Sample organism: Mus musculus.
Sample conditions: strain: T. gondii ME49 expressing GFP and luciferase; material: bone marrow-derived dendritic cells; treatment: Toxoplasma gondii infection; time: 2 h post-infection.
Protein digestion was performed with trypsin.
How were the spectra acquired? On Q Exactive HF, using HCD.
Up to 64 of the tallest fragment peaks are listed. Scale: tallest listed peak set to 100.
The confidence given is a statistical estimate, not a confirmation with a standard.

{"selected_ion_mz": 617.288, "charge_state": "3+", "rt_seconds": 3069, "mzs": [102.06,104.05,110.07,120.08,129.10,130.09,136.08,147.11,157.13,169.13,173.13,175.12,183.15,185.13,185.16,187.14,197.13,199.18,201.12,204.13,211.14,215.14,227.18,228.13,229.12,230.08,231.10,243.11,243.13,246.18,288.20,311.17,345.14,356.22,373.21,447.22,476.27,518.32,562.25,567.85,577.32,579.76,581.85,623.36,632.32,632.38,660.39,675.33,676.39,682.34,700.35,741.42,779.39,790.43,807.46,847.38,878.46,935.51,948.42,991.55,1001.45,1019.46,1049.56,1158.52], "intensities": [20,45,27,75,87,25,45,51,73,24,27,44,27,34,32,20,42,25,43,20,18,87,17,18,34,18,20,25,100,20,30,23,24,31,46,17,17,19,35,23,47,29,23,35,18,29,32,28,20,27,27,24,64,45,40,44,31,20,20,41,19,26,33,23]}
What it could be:
1. EITENLMATGDLDQDGK	0.99
PTMs: none
Molecular formula: C75H124N20O32S
Intensity explained: 33%
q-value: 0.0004
Ions assigned: 243.13 is b(2)+, 129.10 is y(1)-H2O+, 215.14 is a(2)+, 147.11 is y(1)+, 104.05 is imm. M, 847.38 is y(8)+, 562.25 is y(5)+, 675.33 is y(6)+, 682.34 is b(6)-H2O+, 700.35 is b(6)+, 1019.46 is y(10)+, 130.09 is y(1)-NH3+, 345.14 is int(TEN), 204.13 is y(2)+, 948.42 is y(9)+, 102.06 is a(1)+, 1001.45 is y(10)-H2O+, 447.22 is y(4)+